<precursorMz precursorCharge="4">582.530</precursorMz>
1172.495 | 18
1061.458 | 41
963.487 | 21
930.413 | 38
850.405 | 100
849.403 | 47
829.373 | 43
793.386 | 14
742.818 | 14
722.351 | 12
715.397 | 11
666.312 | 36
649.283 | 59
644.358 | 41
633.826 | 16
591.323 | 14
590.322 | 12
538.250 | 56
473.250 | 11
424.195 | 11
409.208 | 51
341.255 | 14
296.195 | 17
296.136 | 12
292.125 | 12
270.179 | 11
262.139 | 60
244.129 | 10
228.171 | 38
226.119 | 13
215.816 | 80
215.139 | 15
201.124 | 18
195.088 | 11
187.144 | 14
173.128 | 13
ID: VKLTSDAQTGHQMTYQEFDK (99%)
Formula: C100H155N27O35S | Calculated mass: 2326.0900 Da | Intensity explained: 61% | Backbone bonds with an ion: 12 of 19 | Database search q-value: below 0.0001 | Protein match: Levansucrase (ftf, P11701) | Location: 182-201 | Order not shown by the fragments: V1-K2, T4-D6, T9-Q12, D19-K20
Matched peaks:
1172.495 | 18 = y9-NH3
1061.458 | 41 = y8
963.487 | 21 = none
930.413 | 38 = y7
850.405 | 100 = none
849.403 | 47 = none
829.373 | 43 = y6
793.386 | 14 = none
742.818 | 14 = y12²⁺
722.351 | 12 = none
715.397 | 11 = b7
666.312 | 36 = y5
649.283 | 59 = y5-NH3
644.358 | 41 = b6
633.826 | 16 = b12²⁺
591.323 | 14 = none
590.322 | 12 = none
538.250 | 56 = y4
473.250 | 11 = none
424.195 | 11 = int. QTGH
409.208 | 51 = y3
341.255 | 14 = b3
296.195 | 17 = none
296.136 | 12 = int. TGH
292.125 | 12 = none
270.179 | 11 = none
262.139 | 60 = y2
244.129 | 10 = y2-H2O
228.171 | 38 = b2
226.119 | 13 = none
215.816 | 80 = none
215.139 | 15 = int. LT
201.124 | 18 = none
195.088 | 11 = int. GH
187.144 | 14 = int. LT-CO
173.128 | 13 = none

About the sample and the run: The sample was prepared from Streptococcus mutans serotype C. The sample: material: cytoplasmic membrane; medium: Terleckyj defined medium; genotype: srtA deletion. The digesting enzyme was trypsin. Instrument of acquisition: Q Exactive HF.